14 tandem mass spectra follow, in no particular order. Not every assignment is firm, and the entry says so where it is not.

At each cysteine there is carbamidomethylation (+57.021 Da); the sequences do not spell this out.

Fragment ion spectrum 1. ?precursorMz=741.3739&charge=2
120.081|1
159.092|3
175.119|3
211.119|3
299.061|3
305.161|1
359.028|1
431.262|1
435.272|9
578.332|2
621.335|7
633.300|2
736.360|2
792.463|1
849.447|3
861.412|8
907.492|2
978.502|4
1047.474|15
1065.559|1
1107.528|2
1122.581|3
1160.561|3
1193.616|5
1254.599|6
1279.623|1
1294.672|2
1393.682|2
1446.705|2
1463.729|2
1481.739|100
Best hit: ARFEELN(deam)ADLFR, firm
Modifications: deamidation on N7 | Formula: C66H100N18O21 | Precursor error: +1.5 ppm | Intensity explained: 84% | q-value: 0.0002
Fragment matches:
120.081|1 "immonium F"
159.092|3 "unknown"
175.119|3 "y1"
211.119|3 "b2-NH3"
299.061|3 "unknown"
305.161|1 "y2-NH3"
359.028|1 "unknown"
431.262|1 "unknown"
435.272|9 "y3"
578.332|2 "unknown"
621.335|7 "y5"
633.300|2 "b5"
736.360|2 "y6"
792.463|1 "unknown"
849.447|3 "y7"
861.412|8 "b7"
907.492|2 "unknown"
978.502|4 "unknown"
1047.474|15 "b9"
1065.559|1 "unknown"
1107.528|2 "y9"
1122.581|3 "unknown"
1160.561|3 "b10"
1193.616|5 "unknown"
1254.599|6 "y10"
1279.623|1 "unknown"
1294.672|2 "unknown"
1393.682|2 "y11-NH3"
1446.705|2 "unknown"
1463.729|2 "unknown"
1481.739|100 "prec"

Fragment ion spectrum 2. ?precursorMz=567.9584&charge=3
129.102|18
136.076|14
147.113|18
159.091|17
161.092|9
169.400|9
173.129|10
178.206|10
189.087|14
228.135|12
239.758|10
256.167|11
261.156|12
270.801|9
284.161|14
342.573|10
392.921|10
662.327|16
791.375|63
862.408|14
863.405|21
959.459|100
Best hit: TSILAAANPAESQWNK selected as M+1, good
Modifications: none | Formula: C74H117N21O25 | Intensity explained: 78% | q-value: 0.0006
Fragment matches:
129.102|18 "y1-H2O"
136.076|14 "unknown"
147.113|18 "y1"
159.091|17 "immonium W"
161.092|9 "a2"
169.400|9 "unknown"
173.129|10 "unknown"
178.206|10 "unknown"
189.087|14 "b2"
228.135|12 "unknown"
239.758|10 "unknown"
256.167|11 "internal-LAA"
261.156|12 "y2"
270.801|9 "unknown"
284.161|14 "b3-H2O"
342.573|10 "unknown"
392.921|10 "unknown"
662.327|16 "y5"
791.375|63 "y6"
862.408|14 "y7"
863.405|21 "y7 13C"
959.459|100 "y8"

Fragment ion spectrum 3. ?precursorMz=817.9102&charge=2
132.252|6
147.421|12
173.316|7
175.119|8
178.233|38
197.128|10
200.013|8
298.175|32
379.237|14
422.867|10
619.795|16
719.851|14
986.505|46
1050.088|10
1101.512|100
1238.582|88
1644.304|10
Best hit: PVTVHN(deam)NVVSGPEER, fair; alternatively PVTVHNN(deam)VVSGPEER, speculative
The peaks do not settle the modification site.
From protein: Luciferin 4-monooxygenase (LOC113504704, A0A7E5WQI4)
Fragment matches (top candidate):
132.252|6 "unknown"
147.421|12 "unknown"
173.316|7 "unknown"
175.119|8 "y1"
178.233|38 "unknown"
197.128|10 "b2"
200.013|8 "unknown"
298.175|32 "b3"
379.237|14 "b4-H2O"
422.867|10 "unknown"
619.795|16 "y11 2+"
719.851|14 "y13 2+"
986.505|46 "y9"
1050.088|10 "unknown"
1101.512|100 "y10"
1238.582|88 "y11"
1644.304|10 "unknown"

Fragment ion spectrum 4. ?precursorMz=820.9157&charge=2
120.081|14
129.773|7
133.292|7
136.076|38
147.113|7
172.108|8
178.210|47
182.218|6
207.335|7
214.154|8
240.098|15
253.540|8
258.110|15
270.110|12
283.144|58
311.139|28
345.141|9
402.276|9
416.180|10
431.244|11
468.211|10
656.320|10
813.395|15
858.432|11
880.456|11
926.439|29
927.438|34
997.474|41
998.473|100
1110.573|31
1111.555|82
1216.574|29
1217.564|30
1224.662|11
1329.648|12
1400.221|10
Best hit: ASEQLLANGVQSYMK selected as M+2, firm
Modifications: none | Formula: C70H115N19O24S | Intensity explained: 51% | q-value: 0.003
Fragment matches:
120.081|14 "unknown"
129.773|7 "unknown"
133.292|7 "unknown"
136.076|38 "immonium Y"
147.113|7 "y1"
172.108|8 "unknown"
178.210|47 "unknown"
182.218|6 "unknown"
207.335|7 "unknown"
214.154|8 "unknown"
240.098|15 "unknown"
253.540|8 "unknown"
258.110|15 "unknown"
270.110|12 "b3-H2O"
283.144|58 "unknown"
311.139|28 "unknown"
345.141|9 "internal-SEQ"
402.276|9 "unknown"
416.180|10 "b4"
431.244|11 "unknown"
468.211|10 "unknown"
656.320|10 "y5"
813.395|15 "unknown"
858.432|11 "unknown"
880.456|11 "unknown"
926.439|29 "y8"
927.438|34 "y8 13C"
997.474|41 "y9"
998.473|100 "y9 13C"
1110.573|31 "y10"
1111.555|82 "b11"
1216.574|29 "unknown"
1217.564|30 "unknown"
1224.662|11 "unknown"
1329.648|12 "unknown"
1400.221|10 "unknown"

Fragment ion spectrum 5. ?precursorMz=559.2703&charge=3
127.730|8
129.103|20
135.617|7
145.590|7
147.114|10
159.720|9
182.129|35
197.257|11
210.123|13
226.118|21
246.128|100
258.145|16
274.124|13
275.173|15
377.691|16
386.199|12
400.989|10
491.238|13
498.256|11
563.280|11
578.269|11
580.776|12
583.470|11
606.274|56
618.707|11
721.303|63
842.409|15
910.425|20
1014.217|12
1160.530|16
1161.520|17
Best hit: CINKPGTALDN(deam)SEQK, good
Modifications: deamidation on N11 | Formula: C68H114N20O27S | Precursor error: +0.5 ppm | Intensity explained: 60% | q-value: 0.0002
Fragment matches:
127.730|8 "unknown"
129.103|20 "y1-H2O"
135.617|7 "unknown"
145.590|7 "unknown"
147.114|10 "y1"
159.720|9 "unknown"
182.129|35 "unknown"
197.257|11 "unknown"
210.123|13 "unknown"
226.118|21 "unknown"
246.128|100 "y4 2+"
258.145|16 "y2-NH3"
274.124|13 "b2"
275.173|15 "y2"
377.691|16 "unknown"
386.199|12 "b7 2+"
400.989|10 "unknown"
491.238|13 "unknown"
498.256|11 "b4-H2O"
563.280|11 "unknown"
578.269|11 "unknown"
580.776|12 "y11 2+"
583.470|11 "unknown"
606.274|56 "y5"
618.707|11 "unknown"
721.303|63 "y6"
842.409|15 "b8"
910.425|20 "unknown"
1014.217|12 "unknown"
1160.530|16 "y11"
1161.520|17 "unknown"

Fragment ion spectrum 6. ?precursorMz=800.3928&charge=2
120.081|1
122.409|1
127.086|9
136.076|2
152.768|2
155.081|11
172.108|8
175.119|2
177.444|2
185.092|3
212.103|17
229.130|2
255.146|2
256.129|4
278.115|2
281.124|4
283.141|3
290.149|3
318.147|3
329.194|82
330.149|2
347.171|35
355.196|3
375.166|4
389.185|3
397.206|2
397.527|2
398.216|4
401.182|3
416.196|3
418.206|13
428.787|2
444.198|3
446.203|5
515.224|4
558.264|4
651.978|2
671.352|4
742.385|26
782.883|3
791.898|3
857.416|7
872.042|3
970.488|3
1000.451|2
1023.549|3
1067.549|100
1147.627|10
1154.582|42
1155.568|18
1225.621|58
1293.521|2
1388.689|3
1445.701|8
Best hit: GPGYASPLDALNN(deam)GPR, firm
Modifications: deamidation on N13 | Formula: C69H106N20O24 | Precursor error: +1.4 ppm | Intensity explained: 82% | From protein: Methanethiol oxidase (LOC113496966, A0A7E5VV14)
Fragment matches:
120.081|1 "unknown"
122.409|1 "unknown"
127.086|9 "a2"
136.076|2 "immonium Y"
152.768|2 "unknown"
155.081|11 "b2"
172.108|8 "unknown"
175.119|2 "y1"
177.444|2 "unknown"
185.092|3 "internal-SP"
212.103|17 "b3"
229.130|2 "unknown"
255.146|2 "y2-NH3"
256.129|4 "internal-ASP"
278.115|2 "unknown"
281.124|4 "unknown"
283.141|3 "unknown"
290.149|3 "unknown"
318.147|3 "internal-PGY"
329.194|82 "y3"
330.149|2 "unknown"
347.171|35 "a4"
355.196|3 "unknown"
375.166|4 "b4"
389.185|3 "internal-PGYA"
397.206|2 "internal-PLDA"
397.527|2 "unknown"
398.216|4 "unknown"
401.182|3 "unknown"
416.196|3 "unknown"
418.206|13 "a5"
428.787|2 "unknown"
444.198|3 "unknown"
446.203|5 "b5"
515.224|4 "b6-H2O"
558.264|4 "y5"
651.978|2 "unknown"
671.352|4 "y6"
742.385|26 "y7"
782.883|3 "unknown"
791.898|3 "unknown"
857.416|7 "y8"
872.042|3 "unknown"
970.488|3 "y9"
1000.451|2 "unknown"
1023.549|3 "unknown"
1067.549|100 "y10"
1147.627|10 "unknown"
1154.582|42 "y11"
1155.568|18 "unknown"
1225.621|58 "y12"
1293.521|2 "unknown"
1388.689|3 "y13"
1445.701|8 "y14"

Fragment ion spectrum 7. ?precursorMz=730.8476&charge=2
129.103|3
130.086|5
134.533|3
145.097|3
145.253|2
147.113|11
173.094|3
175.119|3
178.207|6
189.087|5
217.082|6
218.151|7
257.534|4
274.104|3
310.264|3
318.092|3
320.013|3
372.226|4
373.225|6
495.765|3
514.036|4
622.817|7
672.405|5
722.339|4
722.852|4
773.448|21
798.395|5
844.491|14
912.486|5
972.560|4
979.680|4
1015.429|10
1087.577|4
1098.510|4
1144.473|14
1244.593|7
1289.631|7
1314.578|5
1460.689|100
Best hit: SEGFEISKDEVAK and a sodium ion in place of a proton (+21.982 Da), position not fixed by the fragments, good
Fragment matches:
129.103|3 "y1-H2O"
130.086|5 "y1-NH3"
134.533|3 "unknown"
145.097|3 "unknown"
145.253|2 "unknown"
147.113|11 "y1"
173.094|3 "unknown"
175.119|3 "unknown"
178.207|6 "unknown"
189.087|5 "a2"
217.082|6 "b2"
218.151|7 "y2"
257.534|4 "unknown"
274.104|3 "b3"
310.264|3 "unknown"
318.092|3 "unknown"
320.013|3 "unknown"
372.226|4 "unknown"
373.225|6 "unknown"
495.765|3 "unknown"
514.036|4 "unknown"
622.817|7 "y11 2+"
672.405|5 "unknown"
722.339|4 "prec-NH3 2+"
722.852|4 "unknown"
773.448|21 "unknown"
798.395|5 "y7"
844.491|14 "unknown"
912.486|5 "unknown"
972.560|4 "unknown"
979.680|4 "unknown"
1015.429|10 "b9"
1087.577|4 "unknown"
1098.510|4 "unknown"
1144.473|14 "b10"
1244.593|7 "y11"
1289.631|7 "unknown"
1314.578|5 "b12"
1460.689|100 "prec"

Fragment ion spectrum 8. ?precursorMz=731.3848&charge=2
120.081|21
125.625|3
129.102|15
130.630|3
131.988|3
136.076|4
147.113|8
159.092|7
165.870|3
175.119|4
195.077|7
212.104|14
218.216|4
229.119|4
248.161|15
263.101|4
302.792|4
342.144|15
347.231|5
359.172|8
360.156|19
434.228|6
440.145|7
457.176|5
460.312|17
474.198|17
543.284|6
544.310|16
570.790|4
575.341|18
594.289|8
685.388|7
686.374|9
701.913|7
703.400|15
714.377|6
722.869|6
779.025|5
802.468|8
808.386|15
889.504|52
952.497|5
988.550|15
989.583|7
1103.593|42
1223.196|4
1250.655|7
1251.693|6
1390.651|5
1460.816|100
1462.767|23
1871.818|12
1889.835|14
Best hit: NPFDVSVQN(deam)LVTK, firm
Modifications: deamidation on N9 | Formula: C65H104N16O22 | Precursor error: +2.7 ppm | Intensity explained: 52% | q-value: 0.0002 | From protein: Stress-induced-phosphoprotein 1 (LOC113497453, A0A7E5VWU5)
Fragment matches:
120.081|21 "immonium F"
125.625|3 "unknown"
129.102|15 "y1-H2O"
130.630|3 "unknown"
131.988|3 "unknown"
136.076|4 "unknown"
147.113|8 "y1"
159.092|7 "unknown"
165.870|3 "unknown"
175.119|4 "unknown"
195.077|7 "b2-NH3"
212.104|14 "b2"
218.216|4 "unknown"
229.119|4 "internal-N(deam)L"
248.161|15 "y2"
263.101|4 "internal-FD"
302.792|4 "unknown"
342.144|15 "b3-NH3"
347.231|5 "y3"
359.172|8 "b3"
360.156|19 "internal-PFD"
434.228|6 "unknown"
440.145|7 "unknown"
457.176|5 "b4-NH3"
460.312|17 "y4"
474.198|17 "b4"
543.284|6 "unknown"
544.310|16 "unknown"
570.790|4 "unknown"
575.341|18 "y5"
594.289|8 "unknown"
685.388|7 "y6-H2O"
686.374|9 "y6-NH3"
701.913|7 "unknown"
703.400|15 "y6"
714.377|6 "unknown"
722.869|6 "prec-NH3 2+"
779.025|5 "unknown"
802.468|8 "y7"
808.386|15 "unknown"
889.504|52 "y8"
952.497|5 "unknown"
988.550|15 "unknown"
989.583|7 "unknown"
1103.593|42 "y10"
1223.196|4 "unknown"
1250.655|7 "y11"
1251.693|6 "unknown"
1390.651|5 "unknown"
1460.816|100 "unknown"
1462.767|23 "unknown"
1871.818|12 "unknown"
1889.835|14 "unknown"

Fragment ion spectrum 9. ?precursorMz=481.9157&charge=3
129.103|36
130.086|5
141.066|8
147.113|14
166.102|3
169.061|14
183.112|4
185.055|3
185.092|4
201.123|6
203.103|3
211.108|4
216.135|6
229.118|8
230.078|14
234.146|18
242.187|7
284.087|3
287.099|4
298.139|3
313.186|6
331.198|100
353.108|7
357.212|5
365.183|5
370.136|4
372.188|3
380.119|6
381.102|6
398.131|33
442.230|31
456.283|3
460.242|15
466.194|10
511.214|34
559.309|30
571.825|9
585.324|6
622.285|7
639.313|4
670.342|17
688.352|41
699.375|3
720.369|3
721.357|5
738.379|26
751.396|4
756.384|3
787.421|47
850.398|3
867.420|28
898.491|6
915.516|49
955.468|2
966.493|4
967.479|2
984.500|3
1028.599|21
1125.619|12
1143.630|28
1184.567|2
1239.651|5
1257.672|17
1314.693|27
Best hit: EGN(deam)NIKVEVEPSK, good
Modifications: deamidation on N3 | Formula: C61H102N16O24 | Precursor error: -0.0 ppm | Intensity explained: 85% | From protein: Dihydrolipoyl dehydrogenase (LOC113502406, A0A7E5WGD2)
Fragment matches:
129.103|36 "y1-H2O"
130.086|5 "y1-NH3"
141.066|8 "unknown"
147.113|14 "y1"
166.102|3 "y3 2+"
169.061|14 "b2-H2O"
183.112|4 "unknown"
185.055|3 "unknown"
185.092|4 "internal-PS"
201.123|6 "internal-VE-CO"
203.103|3 "unknown"
211.108|4 "internal-VE-H2O"
216.135|6 "y2-H2O"
229.118|8 "internal-VE"
230.078|14 "internal-N(deam)N"
234.146|18 "y2"
242.187|7 "internal-IK"
284.087|3 "b3-H2O"
287.099|4 "internal-GN(deam)N"
298.139|3 "unknown"
313.186|6 "y3-H2O"
331.198|100 "y3"
353.108|7 "unknown"
357.212|5 "internal-KVE"
365.183|5 "unknown"
370.136|4 "unknown"
372.188|3 "unknown"
380.119|6 "unknown"
381.102|6 "unknown"
398.131|33 "b4-H2O"
442.230|31 "y4-H2O"
456.283|3 "internal-KVEV"
460.242|15 "y4"
466.194|10 "unknown"
511.214|34 "b5-H2O"
559.309|30 "y5"
571.825|9 "y10 2+"
585.324|6 "unknown"
622.285|7 "unknown"
639.313|4 "b6-H2O"
670.342|17 "y6-H2O"
688.352|41 "y6"
699.375|3 "unknown"
720.369|3 "unknown"
721.357|5 "unknown"
738.379|26 "b7-H2O"
751.396|4 "unknown"
756.384|3 "b7"
787.421|47 "y7"
850.398|3 "unknown"
867.420|28 "b8-H2O"
898.491|6 "y8-NH3"
915.516|49 "y8"
955.468|2 "unknown"
966.493|4 "b9-H2O"
967.479|2 "b9-NH3"
984.500|3 "b9"
1028.599|21 "y9"
1125.619|12 "y10-NH3"
1143.630|28 "unknown"
1184.567|2 "unknown"
1239.651|5 "y11-H2O"
1257.672|17 "y11"
1314.693|27 "y12"

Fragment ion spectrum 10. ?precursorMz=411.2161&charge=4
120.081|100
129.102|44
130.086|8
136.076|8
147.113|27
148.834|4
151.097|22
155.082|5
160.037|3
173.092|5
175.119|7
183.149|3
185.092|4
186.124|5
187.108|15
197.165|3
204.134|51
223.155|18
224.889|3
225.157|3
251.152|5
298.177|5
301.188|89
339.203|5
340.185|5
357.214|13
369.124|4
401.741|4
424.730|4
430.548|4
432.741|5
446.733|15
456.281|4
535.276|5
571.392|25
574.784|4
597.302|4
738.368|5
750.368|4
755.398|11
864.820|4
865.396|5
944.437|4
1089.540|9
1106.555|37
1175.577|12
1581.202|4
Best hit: KLDVNNAHVDSFPGK selected as M+1, firm
Modifications: none | Formula: C72H113N21O23 | Intensity explained: 77% | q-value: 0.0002 | From protein: Protein 4.1 homolog isoform X1 (LOC113494423, A0A7E5VJS5)
Fragment matches:
120.081|100 "immonium F"
129.102|44 "y1-H2O"
130.086|8 "y1-NH3"
136.076|8 "unknown"
147.113|27 "y1"
148.834|4 "unknown"
151.097|22 "y3 2+"
155.082|5 "internal-PG"
160.037|3 "unknown"
173.092|5 "unknown"
175.119|7 "unknown"
183.149|3 "unknown"
185.092|4 "unknown"
186.124|5 "y2-H2O"
187.108|15 "y2-NH3"
197.165|3 "unknown"
204.134|51 "y2"
223.155|18 "unknown"
224.889|3 "unknown"
225.157|3 "b2-NH3"
251.152|5 "unknown"
298.177|5 "unknown"
301.188|89 "y3"
339.203|5 "b3-H2O"
340.185|5 "b3-NH3"
357.214|13 "b3"
369.124|4 "unknown"
401.741|4 "unknown"
424.730|4 "unknown"
430.548|4 "unknown"
432.741|5 "unknown"
446.733|15 "b8 2+"
456.281|4 "b4"
535.276|5 "unknown"
571.392|25 "unknown"
574.784|4 "unknown"
597.302|4 "b11 2+"
738.368|5 "b7-NH3"
750.368|4 "unknown"
755.398|11 "b7"
864.820|4 "unknown"
865.396|5 "unknown"
944.437|4 "unknown"
1089.540|9 "b10-NH3"
1106.555|37 "b10"
1175.577|12 "b11-H2O"
1581.202|4 "unknown"

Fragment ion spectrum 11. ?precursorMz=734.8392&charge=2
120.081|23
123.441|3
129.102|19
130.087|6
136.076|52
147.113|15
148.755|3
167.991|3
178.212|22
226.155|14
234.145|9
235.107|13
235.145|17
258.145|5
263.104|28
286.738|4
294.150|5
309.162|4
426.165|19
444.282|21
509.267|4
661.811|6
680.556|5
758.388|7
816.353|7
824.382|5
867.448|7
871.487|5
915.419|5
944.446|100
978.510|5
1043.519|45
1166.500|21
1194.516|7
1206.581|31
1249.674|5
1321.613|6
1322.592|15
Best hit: unknown

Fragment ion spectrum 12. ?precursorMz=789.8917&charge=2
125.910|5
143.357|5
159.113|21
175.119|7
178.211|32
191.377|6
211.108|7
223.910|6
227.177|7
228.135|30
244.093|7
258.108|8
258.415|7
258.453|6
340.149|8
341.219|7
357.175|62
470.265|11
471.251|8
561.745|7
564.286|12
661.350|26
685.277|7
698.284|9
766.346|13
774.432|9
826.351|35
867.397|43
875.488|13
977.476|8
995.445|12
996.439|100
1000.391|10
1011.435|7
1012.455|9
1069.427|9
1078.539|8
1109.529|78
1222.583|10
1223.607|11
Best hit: LNELLETSN(deam)FQNR, good; alternatively LNELLETSNFQN(deam)R, speculative
The peaks do not settle the modification site.
Modifications: deamidation on N9 | Formula: C67H107N19O25 | Precursor error: +0.2 ppm | Intensity explained: 57% | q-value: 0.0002
Fragment matches (top candidate):
125.910|5 "unknown"
143.357|5 "unknown"
159.113|21 "unknown"
175.119|7 "y1"
178.211|32 "unknown"
191.377|6 "unknown"
211.108|7 "b2-NH3"
223.910|6 "unknown"
227.177|7 "internal-LL"
228.135|30 "b2"
244.093|7 "internal-NE"
258.108|8 "unknown"
258.415|7 "unknown"
258.453|6 "unknown"
340.149|8 "b3-NH3"
341.219|7 "unknown"
357.175|62 "b3"
470.265|11 "b4"
471.251|8 "unknown"
561.745|7 "unknown"
564.286|12 "y4"
661.350|26 "unknown"
685.277|7 "unknown"
698.284|9 "unknown"
766.346|13 "y6"
774.432|9 "unknown"
826.351|35 "unknown"
867.397|43 "y7"
875.488|13 "unknown"
977.476|8 "unknown"
995.445|12 "unknown"
996.439|100 "y8"
1000.391|10 "unknown"
1011.435|7 "unknown"
1012.455|9 "unknown"
1069.427|9 "unknown"
1078.539|8 "unknown"
1109.529|78 "y9"
1222.583|10 "y10"
1223.607|11 "unknown"

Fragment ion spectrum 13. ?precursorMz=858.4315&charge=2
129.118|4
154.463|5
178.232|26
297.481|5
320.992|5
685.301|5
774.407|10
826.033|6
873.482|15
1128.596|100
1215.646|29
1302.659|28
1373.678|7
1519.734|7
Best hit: VAN(deam)GASSPSAVTAATASPR, good
Modifications: deamidation on N3 | Formula: C70H118N22O28 | Precursor error: -0.1 ppm | Intensity explained: 77% | From protein: Uncharacterized protein LOC113493908 (LOC113493908, A0A7E5VHR1)
Fragment matches:
129.118|4 "unknown"
154.463|5 "unknown"
178.232|26 "unknown"
297.481|5 "unknown"
320.992|5 "unknown"
685.301|5 "b8"
774.407|10 "y8"
826.033|6 "unknown"
873.482|15 "y9"
1128.596|100 "y12"
1215.646|29 "y13"
1302.659|28 "y14"
1373.678|7 "y15"
1519.734|7 "unknown"

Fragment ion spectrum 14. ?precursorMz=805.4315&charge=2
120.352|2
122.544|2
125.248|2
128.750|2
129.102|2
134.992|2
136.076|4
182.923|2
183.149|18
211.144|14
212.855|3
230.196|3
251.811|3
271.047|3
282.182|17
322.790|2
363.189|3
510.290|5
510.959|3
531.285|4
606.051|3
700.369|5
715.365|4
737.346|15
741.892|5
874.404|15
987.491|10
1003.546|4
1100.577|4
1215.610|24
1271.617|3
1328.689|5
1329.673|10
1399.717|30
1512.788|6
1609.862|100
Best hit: not identified

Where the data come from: The study's record names Spodoptera frugiperda and Trichoplusia ni. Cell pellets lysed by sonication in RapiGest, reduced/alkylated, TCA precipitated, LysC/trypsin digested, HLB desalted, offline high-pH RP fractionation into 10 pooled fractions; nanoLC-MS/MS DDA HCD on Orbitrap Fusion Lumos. Digestion enzyme: trypsin. Where isotope peaks gave a fragment's charge, it was converted to its singly charged m/z.